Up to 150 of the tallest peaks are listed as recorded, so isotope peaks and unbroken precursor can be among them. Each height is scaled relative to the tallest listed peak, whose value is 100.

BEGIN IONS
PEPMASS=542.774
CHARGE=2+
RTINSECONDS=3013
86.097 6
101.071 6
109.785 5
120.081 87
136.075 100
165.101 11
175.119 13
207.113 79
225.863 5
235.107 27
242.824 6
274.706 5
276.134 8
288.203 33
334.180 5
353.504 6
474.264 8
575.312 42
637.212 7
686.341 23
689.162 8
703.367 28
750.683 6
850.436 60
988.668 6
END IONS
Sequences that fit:
1. AYFQTGELR | 99%
Mods: none | Calculated monoisotopic mass: 1083.5349 Da | Intensity explained: 88% | Protein match: Allophycocyanin subunit beta (NIES30_01780, A0A1U7JAP1) | Residues: 29-37 | Neutral mass: 1083.533 Da | Residues whose order the peaks leave open: A1-Y2, G6-E7
What each peak is: imm. L/I (86.097), imm. Q (101.071), imm. F (120.081), imm. Y (136.075), y1 (175.119), a2 (207.113), b2 (235.107), int FQ (276.134), y2 (288.203), y4 (474.264), y5 (575.312), y6-NH3 (686.341), y6 (703.367), y7 (850.436)

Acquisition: Species of origin: Phormidium rubidum A09DM. The sample: strain: A09DM; material: purified phycocyanin; extract: Trypsin/Lys-C digest. Enzyme used for proteolysis: trypsin. For these measurements the instrument was Q Exactive.